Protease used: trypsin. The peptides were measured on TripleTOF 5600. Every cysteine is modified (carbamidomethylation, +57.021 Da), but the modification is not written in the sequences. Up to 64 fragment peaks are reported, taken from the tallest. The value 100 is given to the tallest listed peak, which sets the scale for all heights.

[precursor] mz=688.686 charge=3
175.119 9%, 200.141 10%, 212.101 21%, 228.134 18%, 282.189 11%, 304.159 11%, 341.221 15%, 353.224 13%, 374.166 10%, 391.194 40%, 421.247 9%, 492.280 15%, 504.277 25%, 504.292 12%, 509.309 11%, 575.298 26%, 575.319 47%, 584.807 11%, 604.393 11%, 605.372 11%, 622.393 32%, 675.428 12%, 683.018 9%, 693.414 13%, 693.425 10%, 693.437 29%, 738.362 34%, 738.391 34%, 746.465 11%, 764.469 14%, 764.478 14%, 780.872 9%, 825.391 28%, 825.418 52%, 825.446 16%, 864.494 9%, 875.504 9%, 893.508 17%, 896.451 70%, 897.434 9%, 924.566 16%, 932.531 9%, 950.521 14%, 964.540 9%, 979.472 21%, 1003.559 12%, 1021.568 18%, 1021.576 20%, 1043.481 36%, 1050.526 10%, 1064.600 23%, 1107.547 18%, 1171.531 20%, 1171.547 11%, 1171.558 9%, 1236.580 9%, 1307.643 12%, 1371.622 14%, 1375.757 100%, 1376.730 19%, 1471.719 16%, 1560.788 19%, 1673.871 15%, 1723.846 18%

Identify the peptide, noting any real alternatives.
QVLPALAAEGAM[+15.9949]ASYALSER (prob. 0.99)

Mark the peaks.
y1 = 175.119, y2 = 304.159, y3 = 391.194, y4 = 504.277, y5 = 575.319, y6 = 738.391, y7 = 825.418, y8 = 896.451, y9 = 1043.481, y11 = 1171.547, y13 = 1371.622, y17 = 1723.846, b2 = 228.134, b3 = 341.221, b5 = 509.309, b6 = 622.393, b7 = 693.425, b8 = 764.469, b9 = 893.508, b10 = 950.521, b11 = 1021.568, b16 = 1560.788, b17 = 1673.871, y3-NH3 = 374.166, y10-CH4SO = 1050.526, y11-CH4SO = 1107.547, y12-CH4SO = 1236.580, b4-NH3 = 421.247, b5-NH3 = 492.280, b6-H2O = 604.393, b6-NH3 = 605.372, b7-H2O = 675.428, b8-H2O = 746.465, b9-H2O = 875.504, b10-H2O = 932.531, b11-H2O = 1003.559, b15-H2O = 1471.719, a2 = 200.141, precursor-NH3^3+ = 683.018